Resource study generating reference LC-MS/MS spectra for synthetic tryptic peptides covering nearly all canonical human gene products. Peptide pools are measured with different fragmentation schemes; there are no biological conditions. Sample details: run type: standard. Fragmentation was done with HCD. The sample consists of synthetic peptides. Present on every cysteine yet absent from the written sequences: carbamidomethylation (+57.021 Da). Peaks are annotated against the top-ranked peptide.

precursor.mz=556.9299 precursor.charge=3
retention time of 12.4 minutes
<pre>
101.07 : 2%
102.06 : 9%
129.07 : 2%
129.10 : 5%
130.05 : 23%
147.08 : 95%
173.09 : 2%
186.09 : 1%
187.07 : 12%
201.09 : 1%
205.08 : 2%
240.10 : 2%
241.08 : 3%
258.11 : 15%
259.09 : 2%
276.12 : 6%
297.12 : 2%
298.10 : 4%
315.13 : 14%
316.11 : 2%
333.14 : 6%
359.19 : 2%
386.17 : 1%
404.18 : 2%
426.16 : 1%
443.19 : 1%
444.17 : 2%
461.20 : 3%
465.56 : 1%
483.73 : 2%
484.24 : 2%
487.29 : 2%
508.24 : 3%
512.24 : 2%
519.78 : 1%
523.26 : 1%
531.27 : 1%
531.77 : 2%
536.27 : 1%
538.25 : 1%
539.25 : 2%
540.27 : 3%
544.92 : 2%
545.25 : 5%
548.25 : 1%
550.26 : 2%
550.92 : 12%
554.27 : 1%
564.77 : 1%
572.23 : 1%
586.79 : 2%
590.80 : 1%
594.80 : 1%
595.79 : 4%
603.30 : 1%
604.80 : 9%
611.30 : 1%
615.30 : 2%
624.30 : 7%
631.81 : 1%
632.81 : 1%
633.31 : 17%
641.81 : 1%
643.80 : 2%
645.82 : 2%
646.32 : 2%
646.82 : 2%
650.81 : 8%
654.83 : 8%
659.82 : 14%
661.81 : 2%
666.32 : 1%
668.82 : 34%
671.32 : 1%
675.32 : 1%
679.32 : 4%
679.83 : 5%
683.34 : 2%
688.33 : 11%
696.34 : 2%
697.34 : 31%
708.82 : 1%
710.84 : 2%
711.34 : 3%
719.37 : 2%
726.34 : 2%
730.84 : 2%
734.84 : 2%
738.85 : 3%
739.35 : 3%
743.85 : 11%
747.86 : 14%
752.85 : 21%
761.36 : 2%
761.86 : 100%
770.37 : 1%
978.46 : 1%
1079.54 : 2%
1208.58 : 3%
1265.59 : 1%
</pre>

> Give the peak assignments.
m/z 147.08: y1+ +Q
m/z 276.12: y2+ +E
m/z 333.14: y3+ +G
m/z 404.18: y4+ +A
m/z 461.20: y5+ +G
m/z 359.19: b3+ +KTE
m/z 487.29: b4+ +K
m/z 719.37: b6+ +MT
m/z 1079.54: b10+
m/z 540.27: b10++
m/z 1208.58: b11+ +E
m/z 604.80: b11++
m/z 633.31: b12++ +G
m/z 668.82: b13++ +A
m/z 697.34: b14++ +G
m/z 761.86: b15++ +E
m/z 129.07: y1-H2O+
m/z 130.05: y1-NH3+
m/z 258.11: y2-H2O+
m/z 259.09: y2-NH3+
m/z 315.13: y3-H2O+
m/z 316.11: y3-NH3+
m/z 386.17: y4-H2O+
m/z 443.19: y5-H2O+
m/z 444.17: y5-NH3+
m/z 572.23: y6-H2O+
m/z 531.27: b10-H2O++
m/z 595.79: b11-H2O++
m/z 624.30: b12-H2O++
m/z 659.82: b13-H2O++
m/z 688.33: b14-H2O++
m/z 752.85: b15-H2O++
m/z 550.92: prec-H2O+++
m/z 173.09: internal TA
m/z 186.09: internal GAG
m/z 187.07: internal EG
m/z 201.09: internal AE
m/z 101.07: immonium Q
m/z 102.06: immonium E
m/z 531.77: b10-H2O++ iso1

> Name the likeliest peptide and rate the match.
KTEKMTSTTAEGAGEQ
How sure: 99%

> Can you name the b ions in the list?
b3, b4, b6, b10, b11, b12, b13, b14 and b15.